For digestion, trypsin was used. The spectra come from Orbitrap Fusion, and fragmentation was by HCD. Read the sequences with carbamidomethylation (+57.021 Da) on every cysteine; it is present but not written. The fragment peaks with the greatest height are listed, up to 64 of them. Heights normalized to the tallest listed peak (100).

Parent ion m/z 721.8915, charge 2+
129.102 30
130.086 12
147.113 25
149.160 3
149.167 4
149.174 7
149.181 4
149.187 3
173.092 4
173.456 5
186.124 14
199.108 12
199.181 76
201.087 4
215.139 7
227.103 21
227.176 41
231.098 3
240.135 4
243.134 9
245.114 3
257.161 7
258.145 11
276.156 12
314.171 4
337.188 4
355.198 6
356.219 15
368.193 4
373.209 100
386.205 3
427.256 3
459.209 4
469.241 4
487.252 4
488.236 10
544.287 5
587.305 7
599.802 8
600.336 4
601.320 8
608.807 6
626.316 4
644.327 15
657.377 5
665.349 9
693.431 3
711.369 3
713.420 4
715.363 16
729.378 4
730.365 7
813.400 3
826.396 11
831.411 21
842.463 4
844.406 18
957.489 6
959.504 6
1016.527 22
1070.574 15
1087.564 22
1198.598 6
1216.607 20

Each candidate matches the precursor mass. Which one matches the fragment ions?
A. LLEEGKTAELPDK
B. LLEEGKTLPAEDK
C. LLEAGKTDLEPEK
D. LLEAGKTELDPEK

D = LLEAGKTELDPEK.

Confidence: very strong
Peak annotations: y1-18 at 129.102 | y1-17 at 130.086 | y1 at 147.113 | int. EA-28 at 173.092 | int. GK at 186.124 | int. PE-28 at 199.108 | a2 at 199.181 | int. EA at 201.087 | int. LE-28 at 215.139 | int. PE at 227.103 | b2 at 227.176 | int. TE at 231.098 | int. LE at 243.134 | int. AGK at 257.161 | y2-18 at 258.145 | y2 at 276.156 | int. LEA at 314.171 | y3-18 at 355.198 | b3 at 356.219 | y3 at 373.209 | int. EAGK at 386.205 | b4 at 427.256 | int. TELD at 459.209 | y4 at 488.236 | y10(2+) at 544.287 | y11-18(2+) at 599.802 | y5 at 601.320 | y11(2+) at 608.807 | y12(2+) at 665.349 | b7 at 713.420 | y6 at 730.365 | y7-18 at 813.400 | y7 at 831.411 | b8 at 842.463 | y8 at 959.504 | y9 at 1016.527 | b10 at 1070.574 | y10 at 1087.564 | y11-18 at 1198.598 | y11 at 1216.607